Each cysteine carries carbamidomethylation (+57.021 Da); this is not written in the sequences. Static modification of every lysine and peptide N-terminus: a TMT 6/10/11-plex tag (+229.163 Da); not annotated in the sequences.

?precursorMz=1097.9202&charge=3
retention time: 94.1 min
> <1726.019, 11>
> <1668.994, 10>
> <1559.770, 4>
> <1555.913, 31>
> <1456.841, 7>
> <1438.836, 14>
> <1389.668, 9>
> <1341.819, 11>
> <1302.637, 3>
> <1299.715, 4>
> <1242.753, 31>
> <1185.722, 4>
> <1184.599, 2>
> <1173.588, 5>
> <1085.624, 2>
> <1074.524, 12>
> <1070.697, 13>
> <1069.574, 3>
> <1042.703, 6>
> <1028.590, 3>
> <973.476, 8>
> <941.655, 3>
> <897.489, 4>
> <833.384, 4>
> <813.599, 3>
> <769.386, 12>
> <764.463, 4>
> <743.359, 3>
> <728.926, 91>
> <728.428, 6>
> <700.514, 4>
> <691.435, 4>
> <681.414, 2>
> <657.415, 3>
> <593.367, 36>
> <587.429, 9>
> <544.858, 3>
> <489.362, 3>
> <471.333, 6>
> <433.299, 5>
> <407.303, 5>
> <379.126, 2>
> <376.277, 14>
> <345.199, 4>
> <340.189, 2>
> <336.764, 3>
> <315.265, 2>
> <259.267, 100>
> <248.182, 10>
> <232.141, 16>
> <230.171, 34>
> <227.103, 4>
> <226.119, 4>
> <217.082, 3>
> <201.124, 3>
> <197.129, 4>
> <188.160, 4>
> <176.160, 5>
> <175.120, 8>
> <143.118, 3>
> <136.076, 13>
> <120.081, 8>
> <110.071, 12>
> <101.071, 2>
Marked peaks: 728.926 is b9²⁺, 593.367 is b6²⁺, 230.171 is intact tag, 1555.913 is b10, 1242.753 is b7, 232.141 is y2, 1438.836 is b9-H2O, 1070.697 is b5, 769.386 is y7-CH4SO, 1074.524 is y10-CH4SO, 1726.019 is b12, 1341.819 is b8, 1668.994 is b11, 587.429 is b1, 1389.668 is y13-CH4SO, 973.476 is y9-CH4SO, 175.120 is y1, 120.081 is imm. F, 1456.841 is b9, 471.333 is b4²⁺, 1042.703 is a5, 1173.588 is y11-CH4SO, 407.303 is b3²⁺, 700.514 is b2, 833.384 is y7, 1559.770 is y15-CH4SO, 1185.722 is b6, 227.103 is int(PE), 941.655 is b4, 813.599 is b3, 1302.637 is y12-CH4SO, 217.082 is int(SE), 201.124 is int(IS), 101.071 is imm. Q, 340.189 is int(PEI)
Best candidate: KLLQEN(+0.98)GVN(+0.98)VIGISEVTGFPEIM(+15.99)DGR
Probability: 0.99
Other contenders: none
Calculated mass: 3290.7474 Da | Mass error: -2.6 ppm | Intensity explained: 65% | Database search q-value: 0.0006 | Species: Bacillus subtilis | Observed mass: 3290.739 Da

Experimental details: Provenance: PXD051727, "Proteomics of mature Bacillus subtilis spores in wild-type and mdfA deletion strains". The sample was taken from Bacillus subtilis PY79. Experimental condition: strain: PY79; material: mature spores; extract: high pH reversed-phase peptide fraction; fraction: 4. Proteins were cut into peptides with trypsin. Recorded on Orbitrap Fusion.